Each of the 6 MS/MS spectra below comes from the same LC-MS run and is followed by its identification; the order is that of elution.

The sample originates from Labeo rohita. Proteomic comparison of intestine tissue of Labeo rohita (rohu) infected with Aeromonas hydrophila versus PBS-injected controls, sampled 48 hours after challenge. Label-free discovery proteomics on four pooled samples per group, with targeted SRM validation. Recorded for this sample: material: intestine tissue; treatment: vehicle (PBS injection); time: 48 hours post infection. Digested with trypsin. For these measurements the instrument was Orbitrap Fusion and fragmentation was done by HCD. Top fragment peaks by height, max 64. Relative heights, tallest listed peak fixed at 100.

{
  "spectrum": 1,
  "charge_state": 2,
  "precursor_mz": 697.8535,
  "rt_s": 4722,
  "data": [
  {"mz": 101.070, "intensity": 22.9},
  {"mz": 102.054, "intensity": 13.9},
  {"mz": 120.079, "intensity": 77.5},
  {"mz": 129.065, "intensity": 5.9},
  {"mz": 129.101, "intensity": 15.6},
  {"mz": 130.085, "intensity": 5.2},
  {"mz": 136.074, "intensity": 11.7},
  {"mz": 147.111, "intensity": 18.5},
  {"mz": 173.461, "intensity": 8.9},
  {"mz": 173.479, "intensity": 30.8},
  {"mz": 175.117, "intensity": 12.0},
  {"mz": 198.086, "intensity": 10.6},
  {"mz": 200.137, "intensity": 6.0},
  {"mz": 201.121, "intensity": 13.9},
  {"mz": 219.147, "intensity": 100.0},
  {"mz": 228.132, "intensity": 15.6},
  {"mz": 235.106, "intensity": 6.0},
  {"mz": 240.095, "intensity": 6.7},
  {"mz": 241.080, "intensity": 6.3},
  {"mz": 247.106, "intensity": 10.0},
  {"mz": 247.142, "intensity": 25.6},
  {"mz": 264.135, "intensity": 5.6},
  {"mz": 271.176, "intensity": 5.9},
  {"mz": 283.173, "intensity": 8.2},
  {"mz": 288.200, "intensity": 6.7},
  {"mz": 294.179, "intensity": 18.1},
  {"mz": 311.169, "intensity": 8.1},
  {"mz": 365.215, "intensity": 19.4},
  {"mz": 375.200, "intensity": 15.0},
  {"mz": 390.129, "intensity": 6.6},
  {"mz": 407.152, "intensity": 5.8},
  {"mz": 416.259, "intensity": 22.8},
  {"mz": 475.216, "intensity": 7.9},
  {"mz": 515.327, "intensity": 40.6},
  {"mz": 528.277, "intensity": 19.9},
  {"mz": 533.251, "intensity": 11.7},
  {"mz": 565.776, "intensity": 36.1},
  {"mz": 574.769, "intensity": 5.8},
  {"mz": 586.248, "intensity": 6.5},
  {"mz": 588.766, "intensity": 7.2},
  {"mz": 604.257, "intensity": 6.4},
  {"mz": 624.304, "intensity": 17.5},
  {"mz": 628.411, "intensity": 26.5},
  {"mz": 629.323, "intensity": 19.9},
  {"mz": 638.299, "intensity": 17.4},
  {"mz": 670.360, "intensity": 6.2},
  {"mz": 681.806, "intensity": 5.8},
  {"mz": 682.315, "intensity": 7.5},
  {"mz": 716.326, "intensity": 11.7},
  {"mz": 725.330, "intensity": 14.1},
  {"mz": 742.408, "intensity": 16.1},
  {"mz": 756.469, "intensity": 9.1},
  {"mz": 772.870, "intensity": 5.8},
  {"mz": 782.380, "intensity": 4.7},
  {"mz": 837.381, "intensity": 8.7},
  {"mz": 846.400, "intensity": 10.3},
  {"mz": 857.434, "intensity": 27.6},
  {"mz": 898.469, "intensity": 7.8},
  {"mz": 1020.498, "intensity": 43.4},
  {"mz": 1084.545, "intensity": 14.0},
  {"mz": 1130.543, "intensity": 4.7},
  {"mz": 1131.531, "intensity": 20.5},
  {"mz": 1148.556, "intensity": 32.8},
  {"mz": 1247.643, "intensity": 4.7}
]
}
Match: FVQYDLTYAFK
Assignment confidence: near certain
Chemical formula: C69H95N13O18 | From protein: Lysosome-associated membrane glyco 1-like protein (ROHU_024028, A0A498MJC7) | Position in protein: 225-235 | Protein's organism: Labeo rohita
Peak labels:
  101.07 Imm-Q
  120.08 Imm-F
  129.10 y1-H2O
  130.09 y1-NH3
  136.07 Imm-Y
  147.11 y1
  200.14 int. VQ-CO
  219.15 a2
  228.13 int. VQ
  235.11 int. YA
  247.14 b2
  294.18 y2
  365.22 y3
  375.20 b3
  407.15 int. QYD
  528.28 y4
  565.78 y9-H2O^2+
  629.32 y5
  742.41 y6
  857.43 y7
  1020.50 y8
  1130.54 y9-H2O
  1131.53 y9-NH3
  1148.56 y9

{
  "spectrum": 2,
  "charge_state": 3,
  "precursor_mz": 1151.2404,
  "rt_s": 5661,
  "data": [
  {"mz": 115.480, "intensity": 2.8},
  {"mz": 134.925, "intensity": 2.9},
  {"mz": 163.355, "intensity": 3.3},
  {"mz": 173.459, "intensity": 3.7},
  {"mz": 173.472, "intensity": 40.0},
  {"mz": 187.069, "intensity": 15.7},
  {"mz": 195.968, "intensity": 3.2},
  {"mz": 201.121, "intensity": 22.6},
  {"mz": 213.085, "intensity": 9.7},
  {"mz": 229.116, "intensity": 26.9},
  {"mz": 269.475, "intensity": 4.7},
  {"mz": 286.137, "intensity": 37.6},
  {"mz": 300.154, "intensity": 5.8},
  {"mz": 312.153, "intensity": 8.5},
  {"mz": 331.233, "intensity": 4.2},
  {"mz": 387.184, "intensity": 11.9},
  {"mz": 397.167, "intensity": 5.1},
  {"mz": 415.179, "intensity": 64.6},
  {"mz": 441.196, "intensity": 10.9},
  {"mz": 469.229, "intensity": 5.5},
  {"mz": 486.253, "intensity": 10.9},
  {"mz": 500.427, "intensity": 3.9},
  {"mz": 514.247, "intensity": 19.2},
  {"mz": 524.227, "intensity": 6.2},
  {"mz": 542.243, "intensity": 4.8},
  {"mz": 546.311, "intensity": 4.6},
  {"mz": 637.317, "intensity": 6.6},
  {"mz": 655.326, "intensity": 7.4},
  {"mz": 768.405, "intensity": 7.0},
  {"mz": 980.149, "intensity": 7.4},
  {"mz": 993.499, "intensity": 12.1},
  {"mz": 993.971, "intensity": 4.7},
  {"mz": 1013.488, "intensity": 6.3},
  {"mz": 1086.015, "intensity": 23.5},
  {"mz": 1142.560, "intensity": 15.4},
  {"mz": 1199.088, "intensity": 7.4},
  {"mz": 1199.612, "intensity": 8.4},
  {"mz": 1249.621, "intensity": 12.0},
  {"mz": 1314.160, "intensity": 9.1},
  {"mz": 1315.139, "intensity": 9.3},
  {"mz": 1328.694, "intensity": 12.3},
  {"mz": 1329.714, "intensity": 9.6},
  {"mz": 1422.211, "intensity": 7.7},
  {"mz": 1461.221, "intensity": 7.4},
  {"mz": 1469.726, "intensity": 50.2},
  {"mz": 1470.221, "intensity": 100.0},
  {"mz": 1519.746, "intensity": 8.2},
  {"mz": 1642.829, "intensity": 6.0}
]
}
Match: DLGEVPDVETLLGEGAVDANEPNKENSLSQLAK
Assignment confidence: very likely
Chemical formula: C146H239N39O57
Peak labels:
  187.07 int. GE
  201.12 a2
  213.09 int. PD
  229.12 b2
  286.14 b3
  300.15 int. LGE
  312.15 int. VPD
  331.23 y3
  387.18 a4
  397.17 b4-H2O
  415.18 b4
  441.20 int. EVPD
  486.25 y9-H2O^2+
  514.25 b5
  542.24 int. PDVET
  546.31 y5
  655.33 int. PDVETL
  1086.02 y21^2+
  1142.56 y22^2+
  1199.09 y23^2+
  1249.62 y24^2+
  1314.16 y25^2+
  1328.69 y12
  1461.22 y28-NH3^2+
  1469.73 y28^2+
  1470.22 y28^2+ M+1
  1642.83 y15

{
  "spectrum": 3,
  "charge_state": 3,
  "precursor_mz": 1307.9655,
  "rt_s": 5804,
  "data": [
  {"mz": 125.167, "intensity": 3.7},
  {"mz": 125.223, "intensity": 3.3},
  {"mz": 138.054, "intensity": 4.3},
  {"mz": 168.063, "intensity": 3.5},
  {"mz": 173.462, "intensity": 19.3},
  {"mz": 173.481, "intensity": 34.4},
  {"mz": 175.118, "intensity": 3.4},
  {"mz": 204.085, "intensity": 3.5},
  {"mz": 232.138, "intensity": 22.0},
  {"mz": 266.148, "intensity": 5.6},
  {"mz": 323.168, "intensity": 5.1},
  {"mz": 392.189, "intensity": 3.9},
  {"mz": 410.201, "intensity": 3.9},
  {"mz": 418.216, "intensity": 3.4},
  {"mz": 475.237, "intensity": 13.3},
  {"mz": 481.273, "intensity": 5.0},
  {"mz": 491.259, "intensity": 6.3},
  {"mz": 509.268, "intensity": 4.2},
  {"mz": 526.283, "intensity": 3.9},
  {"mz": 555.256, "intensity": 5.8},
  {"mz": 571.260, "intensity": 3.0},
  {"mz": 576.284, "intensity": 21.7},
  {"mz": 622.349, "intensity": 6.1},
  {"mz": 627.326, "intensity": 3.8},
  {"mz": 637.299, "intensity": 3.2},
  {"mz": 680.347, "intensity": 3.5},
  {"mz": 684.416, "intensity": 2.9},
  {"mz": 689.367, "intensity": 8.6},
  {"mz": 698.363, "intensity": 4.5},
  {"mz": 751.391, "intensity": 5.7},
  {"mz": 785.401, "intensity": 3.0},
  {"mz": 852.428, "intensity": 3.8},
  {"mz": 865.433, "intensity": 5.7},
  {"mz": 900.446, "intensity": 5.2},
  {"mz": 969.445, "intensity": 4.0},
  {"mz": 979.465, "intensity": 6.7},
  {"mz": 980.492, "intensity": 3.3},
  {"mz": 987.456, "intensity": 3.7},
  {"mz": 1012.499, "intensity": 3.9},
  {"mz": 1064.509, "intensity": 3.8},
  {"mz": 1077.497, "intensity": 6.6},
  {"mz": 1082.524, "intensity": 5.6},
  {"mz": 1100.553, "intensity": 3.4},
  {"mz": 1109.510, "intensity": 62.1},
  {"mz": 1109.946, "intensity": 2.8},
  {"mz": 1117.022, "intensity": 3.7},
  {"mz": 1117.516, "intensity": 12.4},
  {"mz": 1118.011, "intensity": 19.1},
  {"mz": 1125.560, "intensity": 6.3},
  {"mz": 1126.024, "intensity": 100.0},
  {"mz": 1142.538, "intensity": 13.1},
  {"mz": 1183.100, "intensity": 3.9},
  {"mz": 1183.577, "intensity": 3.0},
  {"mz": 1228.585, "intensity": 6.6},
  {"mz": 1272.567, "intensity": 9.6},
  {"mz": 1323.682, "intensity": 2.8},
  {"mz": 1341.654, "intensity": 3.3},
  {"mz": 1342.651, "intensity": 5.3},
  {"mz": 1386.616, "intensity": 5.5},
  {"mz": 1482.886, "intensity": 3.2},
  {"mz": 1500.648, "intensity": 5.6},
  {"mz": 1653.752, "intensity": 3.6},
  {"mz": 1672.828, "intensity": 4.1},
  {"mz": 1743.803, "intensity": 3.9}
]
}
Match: LSEPVTASDSIQLGC[+57.0215]IPPAGSVLENNYPC[+57.0215]YITGWGR
Assignment confidence: near certain
Chemical formula: C172H265N45O56S2
Peak labels:
  175.12 y1
  232.14 y2
  266.15 int. PPA
  323.17 int. PPAG
  410.20 int. PPAGS
  418.22 y3
  475.24 y4
  509.27 int. PPAGSV
  526.28 b5
  555.26 y9^2+
  576.28 y5
  627.33 b6
  680.35 b7-H2O
  689.37 y6
  698.36 b7
  785.40 b8
  852.43 y7
  969.45 b10-H2O
  987.46 b10
  1077.50 y19^2+
  1082.52 b11-H2O
  1109.51 y9
  1117.02 y20-H2O^2+
  1117.52 y20-NH3^2+
  1118.01 y20-NH3^2+ M+1
  1126.02 y20^2+
  1228.59 b12
  1272.57 y10
  1323.68 b13-H2O
  1386.62 y11
  1500.65 y12

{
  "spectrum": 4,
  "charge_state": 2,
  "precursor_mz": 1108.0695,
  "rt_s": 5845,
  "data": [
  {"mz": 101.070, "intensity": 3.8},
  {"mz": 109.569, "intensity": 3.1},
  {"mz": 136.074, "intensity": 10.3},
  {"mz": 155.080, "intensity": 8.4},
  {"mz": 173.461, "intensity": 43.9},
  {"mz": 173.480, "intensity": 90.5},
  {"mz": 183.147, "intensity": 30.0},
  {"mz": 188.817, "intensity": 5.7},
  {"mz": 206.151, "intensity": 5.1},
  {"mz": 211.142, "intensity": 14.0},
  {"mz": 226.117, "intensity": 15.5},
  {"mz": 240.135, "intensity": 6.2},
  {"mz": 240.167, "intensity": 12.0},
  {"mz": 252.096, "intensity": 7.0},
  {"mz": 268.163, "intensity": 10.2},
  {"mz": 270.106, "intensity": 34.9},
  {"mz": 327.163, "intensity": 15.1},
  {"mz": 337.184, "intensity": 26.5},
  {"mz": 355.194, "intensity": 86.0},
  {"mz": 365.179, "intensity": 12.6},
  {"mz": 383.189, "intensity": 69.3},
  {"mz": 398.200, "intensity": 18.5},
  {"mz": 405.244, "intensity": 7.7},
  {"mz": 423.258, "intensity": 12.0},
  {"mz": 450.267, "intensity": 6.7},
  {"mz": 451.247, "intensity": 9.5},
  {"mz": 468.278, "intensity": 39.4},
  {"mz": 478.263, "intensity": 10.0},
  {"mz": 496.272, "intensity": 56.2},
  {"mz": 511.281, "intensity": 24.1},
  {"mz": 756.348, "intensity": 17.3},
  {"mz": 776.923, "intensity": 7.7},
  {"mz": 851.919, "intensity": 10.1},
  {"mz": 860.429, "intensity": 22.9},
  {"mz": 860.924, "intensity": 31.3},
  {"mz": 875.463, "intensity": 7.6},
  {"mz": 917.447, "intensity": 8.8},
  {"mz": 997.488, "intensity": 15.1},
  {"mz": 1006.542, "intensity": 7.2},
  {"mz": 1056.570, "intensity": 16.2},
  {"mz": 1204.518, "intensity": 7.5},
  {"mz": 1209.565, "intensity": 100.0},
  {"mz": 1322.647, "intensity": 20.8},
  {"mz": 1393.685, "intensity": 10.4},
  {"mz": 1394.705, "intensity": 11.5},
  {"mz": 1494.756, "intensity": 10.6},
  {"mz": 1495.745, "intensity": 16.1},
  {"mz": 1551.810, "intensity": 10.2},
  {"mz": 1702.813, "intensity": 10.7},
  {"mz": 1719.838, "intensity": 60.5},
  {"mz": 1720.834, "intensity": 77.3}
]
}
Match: DGPILPQTALPDLQGFEFEK
Assignment confidence: very likely
Chemical formula: C102H155N23O32 | From protein: Digestive cysteine ase 2-like protein (ROHU_020728, A0A498MW15) | Position in protein: 1408-1427 | Protein's organism: Labeo rohita
Peak labels:
  101.07 Imm-Q
  155.08 int. GP
  183.15 int. PI-CO
  211.14 int. PI
  226.12 int. PQ
  252.10 b3-H2O
  268.16 int. GPI
  270.11 b3
  327.16 int. PQT
  355.19 a4
  365.18 b4-H2O
  383.19 b4
  398.20 int. PQTA
  468.28 a5
  478.26 b5-H2O
  496.27 b5
  511.28 int. PQTAL
  756.35 y6
  860.43 y15^2+
  860.92 y15^2+ M+1
  997.49 y8
  1006.54 b10
  1209.57 y10
  1322.65 y11
  1393.69 y12
  1702.81 y15-NH3
  1719.84 y15
  1720.83 y15 M+1

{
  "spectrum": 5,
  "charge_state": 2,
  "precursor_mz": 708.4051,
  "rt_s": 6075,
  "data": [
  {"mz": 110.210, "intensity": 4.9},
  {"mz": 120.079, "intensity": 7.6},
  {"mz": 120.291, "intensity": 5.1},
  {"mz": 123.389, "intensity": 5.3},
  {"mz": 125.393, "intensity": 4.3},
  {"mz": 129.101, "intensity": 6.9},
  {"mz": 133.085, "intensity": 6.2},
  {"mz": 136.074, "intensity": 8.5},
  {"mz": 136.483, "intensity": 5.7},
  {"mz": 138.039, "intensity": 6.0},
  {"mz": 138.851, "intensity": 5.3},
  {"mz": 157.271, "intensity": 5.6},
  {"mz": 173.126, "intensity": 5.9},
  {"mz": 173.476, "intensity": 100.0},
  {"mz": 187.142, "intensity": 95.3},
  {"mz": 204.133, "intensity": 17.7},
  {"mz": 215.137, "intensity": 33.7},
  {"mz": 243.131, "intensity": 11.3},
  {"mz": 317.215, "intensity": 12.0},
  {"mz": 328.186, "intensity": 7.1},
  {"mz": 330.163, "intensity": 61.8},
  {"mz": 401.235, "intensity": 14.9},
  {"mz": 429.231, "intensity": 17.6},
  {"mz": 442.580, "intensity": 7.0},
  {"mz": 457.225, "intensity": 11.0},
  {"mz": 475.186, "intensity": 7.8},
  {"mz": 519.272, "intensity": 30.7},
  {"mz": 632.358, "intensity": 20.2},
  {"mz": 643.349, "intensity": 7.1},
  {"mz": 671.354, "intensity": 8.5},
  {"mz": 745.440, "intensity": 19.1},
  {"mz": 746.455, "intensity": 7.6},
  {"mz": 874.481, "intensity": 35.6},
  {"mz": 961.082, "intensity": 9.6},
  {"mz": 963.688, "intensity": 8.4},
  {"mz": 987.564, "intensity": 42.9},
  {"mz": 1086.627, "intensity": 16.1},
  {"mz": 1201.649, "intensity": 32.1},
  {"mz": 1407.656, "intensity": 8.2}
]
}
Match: TLDVLELLSDIGK
Assignment confidence: near certain
Chemical formula: C63H110N14O22 | From protein: Zinc-binding protein A33 (H4Q32_004326, A0ABQ8MY51) | Position in protein: 701-713 | Protein's organism: Labeo rohita
Peak labels:
  129.10 y1-H2O
  187.14 a2
  204.13 y2
  215.14 b2
  243.13 int. LE
  317.22 y3
  328.19 int. LDV
  330.16 b3
  401.24 a4
  429.23 b4
  457.23 int. DVLE
  519.27 y5
  632.36 y6
  671.35 b6
  745.44 y7
  874.48 y8
  987.56 y9
  1086.63 y10
  1201.65 y11

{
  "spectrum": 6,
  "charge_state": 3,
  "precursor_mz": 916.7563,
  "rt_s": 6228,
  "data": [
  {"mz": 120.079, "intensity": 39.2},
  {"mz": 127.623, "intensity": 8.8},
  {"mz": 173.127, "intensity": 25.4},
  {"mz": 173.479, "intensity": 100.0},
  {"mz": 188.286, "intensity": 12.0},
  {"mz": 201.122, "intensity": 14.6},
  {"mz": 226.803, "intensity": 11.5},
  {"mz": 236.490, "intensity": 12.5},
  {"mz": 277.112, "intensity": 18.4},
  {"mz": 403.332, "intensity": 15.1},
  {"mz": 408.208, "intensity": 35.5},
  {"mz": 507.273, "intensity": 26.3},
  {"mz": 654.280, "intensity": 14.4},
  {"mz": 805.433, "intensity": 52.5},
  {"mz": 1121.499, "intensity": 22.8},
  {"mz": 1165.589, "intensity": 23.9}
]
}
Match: TVDLSDDDFLGEFEC[+57.0215]SLGQIVSSSK
Assignment confidence: very likely
Chemical formula: C117H182N28O46S | From protein: Copine-3 (H4Q32_020021, A0ABQ8LF95) | Position in protein: 86-110 | Protein's organism: Labeo rohita
Peak labels:
  120.08 Imm-F
  173.13 a2
  201.12 b2
  408.21 y4
  507.27 y5
  805.43 y8
  1121.50 b10
  1165.59 y11